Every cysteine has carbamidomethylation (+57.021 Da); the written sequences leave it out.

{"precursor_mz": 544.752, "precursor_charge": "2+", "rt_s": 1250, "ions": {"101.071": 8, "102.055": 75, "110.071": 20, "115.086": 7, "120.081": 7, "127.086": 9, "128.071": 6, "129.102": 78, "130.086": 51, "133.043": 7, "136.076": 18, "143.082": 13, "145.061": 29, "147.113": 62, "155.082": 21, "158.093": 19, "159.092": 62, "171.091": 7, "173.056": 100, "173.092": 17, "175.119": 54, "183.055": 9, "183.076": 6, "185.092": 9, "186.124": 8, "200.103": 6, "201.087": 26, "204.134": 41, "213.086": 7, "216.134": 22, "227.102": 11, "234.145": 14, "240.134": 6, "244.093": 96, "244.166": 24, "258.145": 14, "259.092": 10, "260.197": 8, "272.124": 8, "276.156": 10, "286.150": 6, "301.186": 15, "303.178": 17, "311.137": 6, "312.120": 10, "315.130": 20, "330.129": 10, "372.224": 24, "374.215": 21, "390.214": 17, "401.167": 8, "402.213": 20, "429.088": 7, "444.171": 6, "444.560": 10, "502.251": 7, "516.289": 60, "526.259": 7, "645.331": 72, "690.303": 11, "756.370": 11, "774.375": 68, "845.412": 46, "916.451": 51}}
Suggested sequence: [Carbamyl]-EAAEEAAAGAR (0.99)
Mods: carbamylation on the N-terminus; Calculated mass: 1087.4894 Da; Matched intensity: 57%; Backbone bonds with an ion: 8 of 10; Protein: KN motif and ankyrin repeat domain-containing protein 3 (KANK3, Q6NY19); Neutral mass: 1087.489 Da
Peak annotations: imm(E) 102.055, internal AA-CO 115.086, internal AA 143.082, a1 145.061, y1-NH3 158.093, b1 173.056, internal AE-CO 173.092, y1 175.119, internal AE-H2O 183.076, internal AAG 200.103, internal AE 201.087, b2 244.093, internal EE 259.092, internal AAE 272.124, y3-NH3 286.150, y3 303.178, internal AEE-H2O 312.120, b3 315.130, internal AEE 330.129, y4 374.215, internal AAEE 401.167, b4 444.171, y6 516.289, y7 645.331, y8-H2O 756.370, y8 774.375, y9 845.412, y10 916.451

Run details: In terms of species, the sample is from Homo sapiens. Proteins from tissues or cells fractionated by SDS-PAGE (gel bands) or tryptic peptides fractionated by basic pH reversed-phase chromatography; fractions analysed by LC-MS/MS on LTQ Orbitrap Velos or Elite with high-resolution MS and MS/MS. Protein cleavage by trypsin. These are HCD spectra.